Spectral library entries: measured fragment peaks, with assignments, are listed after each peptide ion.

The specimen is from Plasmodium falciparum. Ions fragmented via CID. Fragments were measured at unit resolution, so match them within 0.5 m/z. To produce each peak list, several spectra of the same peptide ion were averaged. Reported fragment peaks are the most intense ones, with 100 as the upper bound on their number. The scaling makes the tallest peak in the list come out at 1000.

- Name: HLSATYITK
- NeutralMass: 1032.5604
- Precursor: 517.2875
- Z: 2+
mass/charge int         ion
===================================
175.0       37
178.2       40
185.2       43
212.9       37
223.2       72          a2
234.1       14
244.2       15
248.2       23          y2
251.1       291         b2
252.2       39
260.3       16
261.3       15
274.2       22
290.4       19
313.0       24
335.3       22
344.2       18
346.9       20
355.1       26
371.7       16
374.3       17
383.3       15
388.2       15
392.3       20
401.4       28
403.0       313
404.1       23
407.9       17
410.7       256
411.4       126
424.1       16
427.7       15
436.7       16
442.5       31
443.4       18
444.6       23
445.3       38
446.5       41
448.2       21
448.9       33
449.8       18
450.8       24
453.5       18
454.3       21
455.3       28
457.0       31
458.2       49
459.3       37
460.1       27
461.7       21
472.7       33
473.3       34
474.3       19
476.3       17
477.9       32
497.7       16
498.5       75
499.4       199
500.3       76
501.4       37
504.1       16
505.2       63
506.2       27
508.1       1000        parent-H2O^2
508.9       296
510.3       65          b5
536.3       19
575.4       16
584.5       17
601.5       18
620.8       15
625.5       22
657.3       20
668.5       17
673.3       32          b6
691.5       29
692.4       23
693.4       15
696.4       50          y6
703.5       22
710.4       18
758.5       19
765.6       25
768.3       30          b7-H2O
774.2       17
783.4       636         y7
784.4       196         y7 M+1
786.5       36          b7
787.5       19          b7 M+1
802.7       29
803.7       20
820.4       288
821.4       96
822.5       28
823.4       18
869.5       15
887.5       41          b8
888.6       22          b8 M+1
896.5       127         y8
897.4       35          y8 M+1
Certainty: 99%

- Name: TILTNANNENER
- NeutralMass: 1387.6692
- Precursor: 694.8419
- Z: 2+
mass/charge int         ion
===================================
215.1       45          b2
225.9       36
268.1       33
290.2       74
304.2       33          y2
328.1       32
329.0       23
341.5       19
354.3       20
401.2       29
406.2       29
408.6       19
411.1       41
412.3       29
418.3       186         y3
420.3       21
424.5       21
429.4       29          b4
440.3       20
474.2       22
487.3       30
489.4       23
508.2       41
514.2       54
515.3       29
520.6       30
522.5       35
525.2       44
529.0       20
531.5       73
542.3       20
544.4       23
547.2       117         y4
548.4       28          y4 M+1
562.3       76
565.6       27
569.3       40
577.2       21
579.1       410
579.8       70
580.5       52
586.5       22
587.9       939         y10^2
589.1       59
611.4       29
614.4       59          b6
623.5       23
624.9       91
634.3       24
637.2       45
638.2       32
651.1       70
652.0       30
676.3       85
677.3       348
677.9       438
681.0       38
682.6       44
684.0       40
686.1       1000        parent-H2O^2
686.8       175         parent-NH3^2
710.6       32
711.4       26
728.4       53          b7
732.1       27
754.1       26
758.3       28          y6-NH3
775.3       454         y6
776.4       73          y6 M+1
783.0       32
804.3       35
805.5       83
807.3       25
812.3       20
825.1       39
829.3       26          y7-NH3
842.5       38          b8
846.5       253         y7
847.5       76          y7 M+1
871.9       43
904.4       54
945.9       25
954.4       72
960.4       190         y8
961.6       132
971.5       50          b9
972.6       31          b9 M+1
973.5       23
1013.3      29
1044.4      87          y9-NH3
1045.5      41          y9-NH3 M+1
1050.6      22
1061.4      241         y9
1062.5      127         y9 M+1
1083.6      24
1084.4      21
1101.3      75
1174.5      88          y10
1175.4      45          y10 M+1
1197.5      45
Certainty: 99%